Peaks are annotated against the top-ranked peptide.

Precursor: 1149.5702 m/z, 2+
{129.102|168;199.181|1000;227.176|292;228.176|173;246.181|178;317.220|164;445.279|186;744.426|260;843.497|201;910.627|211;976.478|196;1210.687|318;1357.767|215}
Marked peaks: y1-18 (129.10), a2 (199.18), b2 (227.18), y2 (246.18), y3 (317.22), y4 (445.28), y7 (744.43), y8 (843.50), y12-64 (1210.69)
Matches:
1. LIADDSDFFANM[Oxidation]VVEAVQAVK, 90%
Modified residues: oxidation on M12; Precursor error: +0.4 ppm; Explained intensity: 78%; Cleavages seen: 6 of 20; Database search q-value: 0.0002; Source protein: T-complex protein 1 subunit alpha (LOC101267060, A0A3Q7EK01); Species: Solanum lycopersicum; Precursor neutral mass: 2297.126 Da; Order not fixed by the main ion series: A3-V13, E15-V17, V20-K21

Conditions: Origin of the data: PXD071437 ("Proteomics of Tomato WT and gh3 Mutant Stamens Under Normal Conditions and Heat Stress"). Sample organism: Solanum lycopersicum. Proteolytic enzyme: trypsin. The spectra were recorded on Q Exactive.